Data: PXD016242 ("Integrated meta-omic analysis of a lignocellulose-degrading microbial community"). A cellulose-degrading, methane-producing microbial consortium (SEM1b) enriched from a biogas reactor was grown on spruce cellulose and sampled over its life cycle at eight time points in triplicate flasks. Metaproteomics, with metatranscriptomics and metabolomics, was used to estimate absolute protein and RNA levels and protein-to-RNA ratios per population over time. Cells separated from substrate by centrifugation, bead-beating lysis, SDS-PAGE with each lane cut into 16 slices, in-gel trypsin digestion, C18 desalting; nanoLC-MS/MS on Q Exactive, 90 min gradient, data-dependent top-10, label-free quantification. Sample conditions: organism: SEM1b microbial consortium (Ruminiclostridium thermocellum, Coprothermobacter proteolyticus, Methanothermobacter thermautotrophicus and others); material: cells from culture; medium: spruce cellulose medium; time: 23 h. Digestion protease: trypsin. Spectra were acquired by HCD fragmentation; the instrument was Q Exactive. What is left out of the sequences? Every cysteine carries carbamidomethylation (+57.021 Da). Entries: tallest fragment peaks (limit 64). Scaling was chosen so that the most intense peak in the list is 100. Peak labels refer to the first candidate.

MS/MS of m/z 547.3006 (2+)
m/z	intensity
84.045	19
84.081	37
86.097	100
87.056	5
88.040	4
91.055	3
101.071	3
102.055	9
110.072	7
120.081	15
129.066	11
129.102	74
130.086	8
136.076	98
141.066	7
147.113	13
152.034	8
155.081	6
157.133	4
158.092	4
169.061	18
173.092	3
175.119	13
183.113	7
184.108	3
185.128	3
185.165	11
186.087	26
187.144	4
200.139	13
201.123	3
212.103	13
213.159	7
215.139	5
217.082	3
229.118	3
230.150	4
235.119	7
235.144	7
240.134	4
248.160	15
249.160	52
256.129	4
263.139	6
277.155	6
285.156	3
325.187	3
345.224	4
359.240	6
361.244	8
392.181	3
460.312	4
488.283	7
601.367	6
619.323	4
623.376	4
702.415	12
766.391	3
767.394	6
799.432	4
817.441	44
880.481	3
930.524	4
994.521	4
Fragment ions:
imm E-H2O: 84.045
imm L/I: 86.097
imm D: 88.040
imm E: 102.055
imm Y: 136.076
internal AL-CO: 157.133
y1-NH3: 158.092
y1: 175.119
internal AL: 185.128
internal TI-CO: 187.144
internal ID-CO: 201.123
internal TI: 215.139
internal DT: 217.082
internal ID: 229.118
a2: 249.160
b2: 277.155
y3: 359.240
b3: 392.181
y4: 488.283
y5: 601.367
y6: 702.415
y7-H2O: 799.432
y7: 817.441
y8: 930.524
Peptide: YIDTIEALR
Posterior probability: 0.99
Next best: none
Intensity explained: 52%
Cleavages seen: 7 of 8
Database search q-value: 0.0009
Source protein: Stage 0 sporulation protein A homolog (Cthe_0725, A3DDD1)
Neutral mass: 1092.587 Da
Probably mixed in: GQVLAKPGTITPHTKFEAEVYVLTK (5+, m/z 546.31): y1 147.113, b2 186.087, y2 248.160, b3 285.156, y3 361.244, y4 460.312, y5 623.376